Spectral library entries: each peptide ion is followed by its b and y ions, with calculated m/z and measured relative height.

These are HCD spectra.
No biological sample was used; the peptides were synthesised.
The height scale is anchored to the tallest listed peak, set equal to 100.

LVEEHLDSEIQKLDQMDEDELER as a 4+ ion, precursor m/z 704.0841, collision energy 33
<peaks>
175.119 : 90.2 y1
213.160 : 57.8 b2
304.162 : 27.7 y2
342.202 : 7.2 b3
417.246 : 48.5 y3
546.288 : 70.3 y4
608.304 : 21.3 b5
661.315 : 94.0 y5
711.367 : 12.1 b12++
721.388 : 20.5 b6
760.849 : 20.9 y12++
781.697 : 13.2 y19+++
790.358 : 69.2 y6
824.878 : 11.0 y13++
825.423 : 12.1 b14++
836.415 : 15.1 b7
867.726 : 12.4 y21+++
881.420 : 13.5 y14++
889.452 : 17.7 b15++
905.385 : 100.0 y7
923.447 : 10.0 b8
989.457 : 10.8 y16++
1036.425 : 42.3 y8
1046.971 : 24.5 y17++
1052.490 : 52.7 b9
1103.513 : 10.1 y18++
1164.484 : 28.3 y9
1165.573 : 16.4 b10
1279.511 : 56.6 y10
1293.632 : 31.5 b11
1392.595 : 32.6 y11
1520.690 : 8.4 y12
</peaks>

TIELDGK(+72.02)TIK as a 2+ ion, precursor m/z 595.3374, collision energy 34
<peaks>
147.113 : 18.1 y1
215.139 : 46.2 b2
260.197 : 5.6 y2
344.182 : 9.6 b3
361.245 : 15.6 y3
561.361 : 5.1 y4
618.382 : 34.4 y5
733.409 : 33.3 y6
846.493 : 39.5 y7
975.536 : 100.0 y8
</peaks>

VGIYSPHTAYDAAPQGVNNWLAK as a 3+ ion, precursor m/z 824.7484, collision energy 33
<peaks>
147.113 : 20.0 y1
157.097 : 6.2 b2
218.150 : 28.4 y2
270.181 : 12.4 b3
331.234 : 11.5 y3
433.245 : 1.4 b4
463.740 : 1.2 b9++
515.277 : 3.8 y9++
517.313 : 11.2 y4
520.277 : 5.2 b5
563.804 : 100.0 y10++
599.322 : 3.3 y11++
602.785 : 10.8 b11++
631.356 : 9.7 y5
638.304 : 2.9 b12++
745.399 : 27.0 y6
754.388 : 8.6 b7
844.468 : 9.1 y7
855.436 : 8.5 b8
864.423 : 1.9 b17++
901.489 : 85.3 y8
926.473 : 14.1 b9
928.458 : 2.5 y17++
1029.548 : 19.9 y9
1071.506 : 3.1 b20++
1089.536 : 11.2 b10
1126.600 : 93.7 y10
1163.566 : 1.7 b22++
1187.085 : 2.2 y22++
1197.637 : 4.1 y11
1204.563 : 29.0 b11
1268.675 : 2.7 y12
1275.600 : 47.7 b12
1346.638 : 75.9 b13
</peaks>

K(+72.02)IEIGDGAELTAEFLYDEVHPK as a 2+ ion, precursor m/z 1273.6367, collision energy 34
<peaks>
147.113 : 6.1 y1
244.166 : 22.9 y2
314.207 : 55.0 b2
381.224 : 21.0 y3
443.250 : 100.0 b3
480.293 : 5.9 y4
556.334 : 8.0 b4
609.336 : 14.4 y5
724.362 : 9.3 y6
887.426 : 15.5 y7
985.484 : 8.0 b9
1000.510 : 11.7 y8
1147.578 : 15.7 y9
1276.621 : 15.9 y10
1347.658 : 17.6 y11
1448.706 : 28.1 y12
1561.790 : 13.5 y13
1690.832 : 11.9 y14
1818.891 : 7.7 y16
1990.939 : 10.4 y18
</peaks>

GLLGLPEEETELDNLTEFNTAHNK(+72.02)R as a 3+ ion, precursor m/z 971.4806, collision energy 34
<peaks>
171.113 : 34.0 b2
175.119 : 35.3 y1
284.197 : 24.9 b3
313.672 : 4.0 y4++
341.218 : 100.0 b4
375.235 : 13.7 y2
399.714 : 4.1 y6++
454.302 : 11.8 b5
456.736 : 3.3 y7++
489.278 : 35.9 y3
530.270 : 6.0 y8++
626.337 : 46.9 y4
645.315 : 3.9 y10++
697.374 : 26.8 y5
758.879 : 9.4 y12++
798.422 : 25.8 y6
816.392 : 7.3 y13++
872.934 : 11.6 y14++
912.465 : 42.3 y7
937.456 : 7.9 y15++
938.483 : 2.7 b9
987.979 : 10.2 y16++
1039.531 : 4.1 b10
1052.501 : 6.2 y17++
1059.533 : 54.5 y8
1117.022 : 13.8 y18++
1168.573 : 3.8 b11
1181.543 : 6.0 y19++
1188.576 : 42.0 y9
1230.070 : 68.1 y20++
1289.623 : 76.6 y10
1402.707 : 16.5 y11
1516.750 : 33.9 y12
1631.777 : 32.9 y13
1744.861 : 16.9 y14
1873.904 : 4.8 y15
1974.952 : 5.4 y16
</peaks>

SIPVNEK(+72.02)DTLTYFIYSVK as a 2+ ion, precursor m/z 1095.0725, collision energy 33
<peaks>
147.113 : 73.7 y1
201.123 : 21.3 b2
246.181 : 30.5 y2
298.176 : 22.7 b3
333.213 : 65.9 y3
397.245 : 14.5 b4
496.277 : 81.4 y4
609.361 : 40.3 y5
640.330 : 31.2 b6
756.429 : 44.6 y6
919.492 : 44.9 y7
995.014 : 32.3 y16++
1020.540 : 87.3 y8
1133.624 : 34.7 y9
1234.672 : 80.2 y10
1349.699 : 100.0 y11
1549.815 : 56.4 y12
1678.857 : 19.9 y13
1792.900 : 29.1 y14
1891.969 : 13.3 y15
</peaks>

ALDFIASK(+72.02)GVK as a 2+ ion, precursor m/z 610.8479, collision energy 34
<peaks>
147.113 : 10.5 y1
185.128 : 37.7 b2
246.181 : 2.4 y2
300.155 : 60.4 b3
303.203 : 16.6 y3
447.224 : 15.8 b4
461.274 : 1.1 y8++
503.319 : 13.4 y4
560.308 : 1.5 b5
590.351 : 36.1 y5
631.345 : 0.4 b6
661.388 : 100.0 y6
774.472 : 54.9 y7
921.540 : 35.7 y8
1036.567 : 67.6 y9
1149.651 : 1.4 y10
</peaks>

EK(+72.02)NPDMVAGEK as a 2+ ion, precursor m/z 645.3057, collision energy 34
<peaks>
147.113 : 20.0 y1
276.155 : 4.8 y2
330.166 : 23.2 b2
333.177 : 17.8 y3
404.214 : 38.4 y4
423.705 : 15.7 y8++
444.209 : 8.3 b3
503.282 : 16.7 y5
634.323 : 24.8 y6
749.350 : 15.8 y7
846.403 : 100.0 y8
960.445 : 51.9 y9
1160.562 : 1.5 y10
</peaks>

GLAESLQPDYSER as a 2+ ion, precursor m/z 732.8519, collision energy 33
<peaks>
171.113 : 19.4 b2
175.119 : 14.3 y1
242.150 : 15.8 b3
304.162 : 1.4 y2
371.193 : 3.4 b4
383.672 : 0.7 y6++
391.194 : 5.2 y3
458.225 : 3.8 b5
554.257 : 29.0 y4
571.309 : 3.4 b6
669.284 : 4.7 y5
699.367 : 0.9 b7
766.337 : 100.0 y6
894.395 : 25.9 y7
1007.479 : 18.6 y8
1094.511 : 33.5 y9
1223.554 : 12.3 y10
1294.591 : 7.5 y11
</peaks>

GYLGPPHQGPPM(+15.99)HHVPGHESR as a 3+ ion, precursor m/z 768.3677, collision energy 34
<peaks>
175.119 : 6.4 y1
221.092 : 15.0 b2
262.151 : 14.8 y2
334.176 : 5.5 b3
341.667 : 1.9 y6++
391.194 : 5.1 y3
391.198 : 5.1 b4
391.201 : 5.1 y7++
459.731 : 2.9 y8++
528.253 : 4.1 y4
528.260 : 4.1 y9++
585.274 : 4.1 y5
650.304 : 1.7 y11++
682.327 : 100.0 y6
693.325 : 2.4 b13++
698.831 : 3.0 y12++
722.362 : 2.5 b7
727.341 : 5.6 y13++
761.854 : 7.1 b14++
781.395 : 20.6 y7
791.371 : 2.3 y14++
811.388 : 3.5 b15++
850.421 : 5.0 b8
859.900 : 5.0 y15++
859.915 : 5.0 b16++
907.442 : 5.0 b9
908.426 : 10.4 y16++
918.454 : 13.8 y8
956.953 : 7.4 y17++
956.955 : 7.4 b18++
985.464 : 6.5 y18++
1055.513 : 5.5 y9
1248.583 : 1.8 b12
1385.642 : 2.4 b13
1453.675 : 1.9 y13
</peaks>

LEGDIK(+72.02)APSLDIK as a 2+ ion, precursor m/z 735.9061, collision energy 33
<peaks>
147.113 : 20.8 y1
243.134 : 35.4 b2
260.197 : 21.7 y2
300.155 : 8.7 b3
375.224 : 10.3 y3
415.182 : 34.4 b4
488.308 : 4.1 y4
528.266 : 2.7 b5
528.819 : 4.5 y9++
575.340 : 3.1 y5
672.393 : 100.0 y6
743.430 : 82.2 y7
799.420 : 4.0 b7
943.546 : 56.3 y8
983.504 : 2.9 b9
1056.630 : 17.7 y9
1171.657 : 5.0 y10
1228.678 : 35.4 y11
1357.721 : 5.4 y12
</peaks>